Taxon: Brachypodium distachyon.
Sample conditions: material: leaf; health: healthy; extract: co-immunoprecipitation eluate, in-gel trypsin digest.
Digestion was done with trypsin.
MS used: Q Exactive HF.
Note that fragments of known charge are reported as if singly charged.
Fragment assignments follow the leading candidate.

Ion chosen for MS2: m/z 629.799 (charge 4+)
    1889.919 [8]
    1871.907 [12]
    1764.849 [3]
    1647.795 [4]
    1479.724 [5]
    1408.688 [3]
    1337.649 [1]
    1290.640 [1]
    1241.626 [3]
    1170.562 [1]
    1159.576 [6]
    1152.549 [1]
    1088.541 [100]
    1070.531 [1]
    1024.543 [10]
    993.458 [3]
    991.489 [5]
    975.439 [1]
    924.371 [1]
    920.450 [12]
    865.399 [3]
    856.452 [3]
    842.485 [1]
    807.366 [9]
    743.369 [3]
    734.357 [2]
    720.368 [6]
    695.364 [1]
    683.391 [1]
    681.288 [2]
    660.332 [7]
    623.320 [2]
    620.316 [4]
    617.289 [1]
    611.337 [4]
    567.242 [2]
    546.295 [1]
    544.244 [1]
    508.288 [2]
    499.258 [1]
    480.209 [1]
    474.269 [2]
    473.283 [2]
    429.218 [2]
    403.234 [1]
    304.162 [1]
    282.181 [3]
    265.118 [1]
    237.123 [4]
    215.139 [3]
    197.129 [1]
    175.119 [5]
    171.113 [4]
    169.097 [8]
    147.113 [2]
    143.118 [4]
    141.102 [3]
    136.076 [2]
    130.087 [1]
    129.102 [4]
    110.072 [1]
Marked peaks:
1479.724 → b13
129.102 → y1-H2O
1764.849 → b16
1408.688 → b12
136.076 → Imm-Y
681.288 → y6
147.113 → y1
567.242 → y5
924.371 → y9
1337.649 → b11
617.289 → y6-CH4SO
480.209 → y4
130.087 → y1-NH3
Call: RVQLADKYM[Oxidation]SEAALGDANSDAM[Oxidation]K
Estimated confidence: fairly confident
Elemental formula: C103H170N30O39S2
Calculated mass: 2515.1683 Da
Intensity explained: 10%
Protein: Ribulose bisphosphate carboxylase/oxygenase activase, chloroplastic (LOC100836073, I1IJ15)
Residues: 400-422
Taxon: Brachypodium distachyon
Observed mass: 2515.167 Da
Order taken from the database: R1-E11, G15-D16, D20-M22